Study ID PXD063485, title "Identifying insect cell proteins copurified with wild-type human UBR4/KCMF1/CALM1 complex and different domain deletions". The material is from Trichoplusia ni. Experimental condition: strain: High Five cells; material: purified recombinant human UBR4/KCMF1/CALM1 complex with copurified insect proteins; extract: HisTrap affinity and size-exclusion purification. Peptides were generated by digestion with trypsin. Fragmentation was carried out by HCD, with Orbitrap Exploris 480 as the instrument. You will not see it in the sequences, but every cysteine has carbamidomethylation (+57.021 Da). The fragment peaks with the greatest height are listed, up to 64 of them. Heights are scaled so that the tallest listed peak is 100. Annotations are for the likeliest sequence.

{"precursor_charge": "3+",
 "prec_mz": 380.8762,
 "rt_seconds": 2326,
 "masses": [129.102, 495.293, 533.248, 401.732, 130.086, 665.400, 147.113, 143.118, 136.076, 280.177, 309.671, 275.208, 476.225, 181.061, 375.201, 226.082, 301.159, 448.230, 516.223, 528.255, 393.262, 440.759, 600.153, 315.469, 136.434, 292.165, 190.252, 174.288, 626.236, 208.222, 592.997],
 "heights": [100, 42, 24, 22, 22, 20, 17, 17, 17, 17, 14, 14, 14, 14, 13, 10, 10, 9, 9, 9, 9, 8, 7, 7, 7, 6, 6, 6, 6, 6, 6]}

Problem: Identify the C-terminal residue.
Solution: K = lysine.

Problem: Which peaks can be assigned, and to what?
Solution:
- y1 +K, 147.113
- y2 +K, 275.208
- y4 +GY, 495.293
- y6 +GI, 665.400
- y7²⁺ +H, 401.732
- b2 +[Gln->pyro-Glu]-QN, 226.082
- b4 +LH, 476.225
- b5 +G, 533.248
- y1-H2O, 129.102
- y1-NH3, 130.086
- b5-NH3, 516.223
- a4, 448.230
- precursor-NH3³⁺, 375.201
- internal-YK, 292.165
- imm. Y, 136.076

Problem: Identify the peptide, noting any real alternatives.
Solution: [Gln->pyro-Glu]-QNLHGIGYKK
How sure: very strong